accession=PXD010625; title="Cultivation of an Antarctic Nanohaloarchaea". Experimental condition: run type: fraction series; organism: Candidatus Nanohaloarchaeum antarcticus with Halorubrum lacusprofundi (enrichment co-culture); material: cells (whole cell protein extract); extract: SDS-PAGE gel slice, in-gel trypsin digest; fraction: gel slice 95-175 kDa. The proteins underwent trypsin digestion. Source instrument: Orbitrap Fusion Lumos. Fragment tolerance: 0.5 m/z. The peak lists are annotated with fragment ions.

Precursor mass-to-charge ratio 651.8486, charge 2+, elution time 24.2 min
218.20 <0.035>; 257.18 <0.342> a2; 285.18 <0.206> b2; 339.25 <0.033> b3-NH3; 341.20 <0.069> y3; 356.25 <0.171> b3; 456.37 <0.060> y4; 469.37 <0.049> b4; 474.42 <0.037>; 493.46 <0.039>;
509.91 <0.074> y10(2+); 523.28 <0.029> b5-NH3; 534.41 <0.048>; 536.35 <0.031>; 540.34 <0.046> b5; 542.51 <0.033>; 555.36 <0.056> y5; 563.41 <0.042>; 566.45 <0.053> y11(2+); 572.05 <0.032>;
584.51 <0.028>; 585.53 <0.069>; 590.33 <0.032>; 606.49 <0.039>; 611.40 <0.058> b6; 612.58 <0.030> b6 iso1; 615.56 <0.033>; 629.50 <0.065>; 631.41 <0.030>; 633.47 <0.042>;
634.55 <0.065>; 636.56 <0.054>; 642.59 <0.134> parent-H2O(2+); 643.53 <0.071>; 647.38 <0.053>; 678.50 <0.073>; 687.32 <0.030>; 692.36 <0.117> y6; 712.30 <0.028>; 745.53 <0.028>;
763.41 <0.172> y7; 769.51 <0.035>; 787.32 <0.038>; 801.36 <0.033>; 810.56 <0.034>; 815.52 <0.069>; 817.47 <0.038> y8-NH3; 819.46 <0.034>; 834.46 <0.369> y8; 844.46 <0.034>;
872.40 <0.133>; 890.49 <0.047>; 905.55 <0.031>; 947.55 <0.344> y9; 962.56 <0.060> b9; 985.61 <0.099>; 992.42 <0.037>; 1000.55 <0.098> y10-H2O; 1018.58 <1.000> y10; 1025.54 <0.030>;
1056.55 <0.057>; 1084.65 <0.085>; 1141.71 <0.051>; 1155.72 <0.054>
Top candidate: [Carbamidomethyl]-NIAIAAHVDHGK
ID confidence: 85%
Competing matches: anything else, 15%
Precursor neutral mass: 1301.683 Da; Stretches of unproven order: H10-K12